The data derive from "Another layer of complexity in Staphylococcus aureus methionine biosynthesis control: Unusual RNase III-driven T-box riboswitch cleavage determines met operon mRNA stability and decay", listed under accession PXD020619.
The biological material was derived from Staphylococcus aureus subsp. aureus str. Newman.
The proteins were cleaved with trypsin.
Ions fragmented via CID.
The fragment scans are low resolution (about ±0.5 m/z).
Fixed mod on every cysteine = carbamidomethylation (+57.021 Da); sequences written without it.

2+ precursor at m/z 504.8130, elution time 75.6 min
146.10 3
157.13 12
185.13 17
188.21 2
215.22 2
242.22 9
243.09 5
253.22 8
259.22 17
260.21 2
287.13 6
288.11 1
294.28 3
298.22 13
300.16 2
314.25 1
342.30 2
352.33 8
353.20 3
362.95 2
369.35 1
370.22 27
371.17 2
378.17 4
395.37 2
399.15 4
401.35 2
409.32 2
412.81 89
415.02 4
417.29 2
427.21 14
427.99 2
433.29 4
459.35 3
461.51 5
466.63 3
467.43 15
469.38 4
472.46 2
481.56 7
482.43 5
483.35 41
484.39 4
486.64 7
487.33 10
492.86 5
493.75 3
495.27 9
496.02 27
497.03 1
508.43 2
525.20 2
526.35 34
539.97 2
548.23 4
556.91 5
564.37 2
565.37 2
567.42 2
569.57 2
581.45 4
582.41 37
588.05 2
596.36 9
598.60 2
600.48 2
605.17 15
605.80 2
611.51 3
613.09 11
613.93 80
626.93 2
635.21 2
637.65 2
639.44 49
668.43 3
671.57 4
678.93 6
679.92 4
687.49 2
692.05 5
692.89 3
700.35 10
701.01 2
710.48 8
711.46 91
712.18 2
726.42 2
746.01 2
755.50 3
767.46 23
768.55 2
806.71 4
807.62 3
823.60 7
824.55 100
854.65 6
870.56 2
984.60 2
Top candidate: ALIEVLQSK(+8)
Conf.: 0.99
PTMs: a heavy SILAC label on K9
Molecular formula: C39[13C]6H81N9[15N]2O14
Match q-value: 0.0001
Protein's organism: Staphylococcus aureus
Observed mass: 1007.611 Da
Explained peaks: 157.13 a2, 185.13 b2, 242.22 y2, 298.22 b3, 370.22 y3, 371.17 y3 M+1, 412.81 y7++, 427.21 b4, 483.35 y4, 484.39 y4 M+1, 496.02 p-H2O++, 508.43 b5-H2O, 526.35 b5, 582.41 y5, 639.44 b6, 711.46 y6, 767.46 b7, 768.55 b7 M+1, 824.55 y7, 854.65 b8